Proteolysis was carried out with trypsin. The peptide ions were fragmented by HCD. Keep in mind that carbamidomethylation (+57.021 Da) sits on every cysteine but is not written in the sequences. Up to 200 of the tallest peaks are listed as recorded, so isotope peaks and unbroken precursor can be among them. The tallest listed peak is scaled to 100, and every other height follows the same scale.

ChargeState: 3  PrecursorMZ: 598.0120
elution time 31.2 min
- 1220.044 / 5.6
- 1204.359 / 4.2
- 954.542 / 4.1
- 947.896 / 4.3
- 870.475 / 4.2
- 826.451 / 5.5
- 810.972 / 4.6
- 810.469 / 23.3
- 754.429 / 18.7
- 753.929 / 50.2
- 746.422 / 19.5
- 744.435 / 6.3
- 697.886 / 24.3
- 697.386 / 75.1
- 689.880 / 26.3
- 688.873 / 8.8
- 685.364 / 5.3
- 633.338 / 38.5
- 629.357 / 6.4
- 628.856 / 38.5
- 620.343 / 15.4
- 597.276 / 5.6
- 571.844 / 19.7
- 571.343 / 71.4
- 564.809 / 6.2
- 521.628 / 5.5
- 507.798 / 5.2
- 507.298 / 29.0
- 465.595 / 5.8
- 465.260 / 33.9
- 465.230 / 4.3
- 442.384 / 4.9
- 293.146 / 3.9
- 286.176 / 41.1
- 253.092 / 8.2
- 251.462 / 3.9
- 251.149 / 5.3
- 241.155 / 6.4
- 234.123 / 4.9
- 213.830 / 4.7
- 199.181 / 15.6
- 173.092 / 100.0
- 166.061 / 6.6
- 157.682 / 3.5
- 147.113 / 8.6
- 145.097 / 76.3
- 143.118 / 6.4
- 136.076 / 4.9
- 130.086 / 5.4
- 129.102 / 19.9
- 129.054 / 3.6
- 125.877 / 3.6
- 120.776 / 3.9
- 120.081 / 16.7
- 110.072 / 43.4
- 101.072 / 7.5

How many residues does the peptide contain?
The peptide has 17 residues.

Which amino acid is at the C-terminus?
K (lysine).

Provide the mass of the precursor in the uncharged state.
Computed: 1791.014 Da. Method: (m/z − 1.00728) × 3.

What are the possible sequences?
TALIHDGLARGIREAAK
P(correct): 99%

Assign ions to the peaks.
b2 = 173.09, y3²⁺ = 145.10, y13²⁺ = 697.39, y11²⁺ = 571.34, y14²⁺ = 753.93, imm. H = 110.07, b3 = 286.18, b6-H2O = 633.34, y12²⁺ = 628.86, y13²⁺ isotope = 697.89, y15²⁺ = 810.47, y1-H2O = 129.10, y11²⁺ isotope = 571.84, y14²⁺ isotope = 754.43, y12-NH3²⁺ = 620.34, y13-NH3²⁺ = 688.87, y1 = 147.11, HD internal = 253.09, y12²⁺ isotope = 629.36, y7 = 744.44, y1-NH3 = 130.09, IH internal = 251.15, y15²⁺ isotope = 810.97, y9-NH3 = 954.54

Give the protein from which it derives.
Small ribosomal subunit protein eS12 (Rps12, P63323), residues 24 to 40.

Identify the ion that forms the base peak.
The annotation at m/z 173.092 is b2, which stands for the first 2 residues (TA), charge 1+.

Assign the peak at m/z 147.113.
Assignment for m/z 147.113: y1, i.e. the last residue (K), charge 1+.

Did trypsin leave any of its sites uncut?
2 in total, after R10 and R13.